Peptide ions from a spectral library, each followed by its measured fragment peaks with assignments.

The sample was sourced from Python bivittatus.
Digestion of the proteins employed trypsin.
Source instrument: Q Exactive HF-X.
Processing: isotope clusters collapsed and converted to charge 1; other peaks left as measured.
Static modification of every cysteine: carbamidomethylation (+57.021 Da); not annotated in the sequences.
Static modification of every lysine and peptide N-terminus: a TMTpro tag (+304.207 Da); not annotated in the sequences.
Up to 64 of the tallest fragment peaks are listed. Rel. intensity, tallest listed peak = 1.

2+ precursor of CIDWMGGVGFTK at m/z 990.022
2347.354 0.03
1979.034 0.87 <prec>
1822.914 1.00
1805.900 0.09
1800.882 0.02
1749.873 0.07
1674.825 0.04
1528.726 0.04 <b11>
1519.703 0.02
1514.798 0.03 <y11>
1427.676 0.07 <b10>
1401.712 0.10 <y10>
1399.682 0.04 <a10>
1286.688 0.25 <y9>
1280.609 0.11 <b9>
1245.596 0.02
1223.586 0.22 <b8>
1195.591 0.10 <a8>
1130.567 0.07
1124.517 0.26 <b7>
1100.608 0.19 <y8>
1067.497 0.13 <b6>
1010.474 0.25 <b5>
982.481 0.07 <a5>
981.018 0.03 <prec-H2O++>
970.570 0.08
951.556 0.02 <y7-H2O>
945.489 0.03
912.547 0.14 <y6>
881.417 0.02
879.434 0.34 <b4>
855.526 0.08 <y5>
851.440 0.15 <a4>
835.446 0.02
815.452 0.02
814.452 0.02
756.457 0.43 <y4>
740.405 0.02
699.435 0.10 <y3>
693.355 0.79 <b3>
692.355 0.02 <y10-H2O++>
665.361 0.01 <a3>
663.471 0.04
601.339 0.04
578.329 0.13 <b2>
552.367 0.23 <y2>
550.387 0.09
550.334 0.07 <a2>
487.320 0.02
465.245 0.34 <b1>
451.319 0.39 <y1>
437.250 0.09 <a1>
388.287 0.05
374.236 0.04
323.224 0.04
305.214 0.15 <intact tag>
248.194 0.02
233.180 0.05
232.177 0.04
230.170 0.30
173.149 0.03
159.092 0.02 <imm(W)>
120.081 0.02 <imm(F)>
110.072 0.02
ID confidence: 99%

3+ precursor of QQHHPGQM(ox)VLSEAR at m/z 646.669
1873.993 0.27
1717.871 0.13
1635.350 0.02
1176.606 0.06 <y11-CH4SO>
1103.549 0.35 <y10>
1085.540 0.02 <y10-H2O>
1039.552 1.00 <y10-CH4SO>
1022.531 0.03
1021.540 0.02
1012.520 0.03
1006.494 0.04 <y9>
942.500 0.18 <y9-CH4SO>
885.477 0.05 <y8-CH4SO>
835.448 0.11 <b4>
807.453 0.33 <a4>
757.419 0.10 <y7-CH4SO>
741.401 0.02
698.390 0.60 <b3>
697.388 0.02
680.381 0.02 <b3-H2O>
679.327 0.02
674.383 0.06 <y6>
670.394 0.21 <a3>
668.347 0.03
654.400 0.03
630.333 0.04
620.808 0.03 <y11++>
611.804 0.03 <y11-H2O++>
588.810 0.02 <y11-CH4SO++>
579.803 0.07
575.314 0.07 <y5>
561.331 0.28 <b2>
559.292 0.02 <b7++>
545.335 0.02
543.272 0.04 <y10-H2O++>
533.337 0.03 <a2>
520.279 0.06
516.241 0.04
495.266 0.02 <b6++>
462.230 0.05 <y4>
433.273 0.11 <b1>
430.175 0.03 <internal PGQM(ox)>
418.228 0.10 <b4++>
396.233 0.02
395.717 0.03
366.176 0.02
349.698 0.08 <b3++>
335.701 0.10
324.659 0.02
323.225 0.02
283.140 0.07 <internal PGQ>
255.145 0.02
247.130 0.03
246.156 0.22 <y2>
235.119 0.08 <internal HP>
230.170 0.02
210.360 0.15
175.119 0.08 <y1>
172.108 0.02
158.092 0.04 <y1-NH3>
139.832 0.02
116.071 0.02
112.087 0.02 <imm(R-NH3)>
110.072 0.80 <imm(H)>
ID confidence: 99%